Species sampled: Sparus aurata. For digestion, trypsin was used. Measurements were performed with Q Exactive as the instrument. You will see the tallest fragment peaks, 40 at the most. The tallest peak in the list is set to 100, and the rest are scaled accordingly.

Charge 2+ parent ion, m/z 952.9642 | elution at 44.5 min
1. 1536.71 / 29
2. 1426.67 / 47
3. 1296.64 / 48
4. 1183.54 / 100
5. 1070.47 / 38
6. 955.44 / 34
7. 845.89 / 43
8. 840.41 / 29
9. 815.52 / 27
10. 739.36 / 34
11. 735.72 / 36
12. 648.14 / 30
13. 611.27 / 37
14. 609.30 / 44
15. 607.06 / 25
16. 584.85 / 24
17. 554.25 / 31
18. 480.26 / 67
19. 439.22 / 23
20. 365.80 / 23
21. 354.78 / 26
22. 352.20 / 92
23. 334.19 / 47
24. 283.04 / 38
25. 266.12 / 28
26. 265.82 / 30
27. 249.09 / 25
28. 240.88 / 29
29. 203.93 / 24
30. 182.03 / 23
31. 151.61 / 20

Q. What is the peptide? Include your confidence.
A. TLHQEILDDTKGDYEK
Reliability: 99%
Other possibilities: -

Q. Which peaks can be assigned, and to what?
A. 266.12 [int(HQ)], 334.19 [b3-18], 352.20 [b3], 439.22 [y3], 480.26 [b4], 554.25 [y4], 609.30 [b5], 611.27 [y5], 739.36 [y6], 840.41 [y7], 845.89 [y14^2], 955.44 [y8], 1070.47 [y9], 1183.54 [y10], 1296.64 [y11], 1536.71 [y13-17]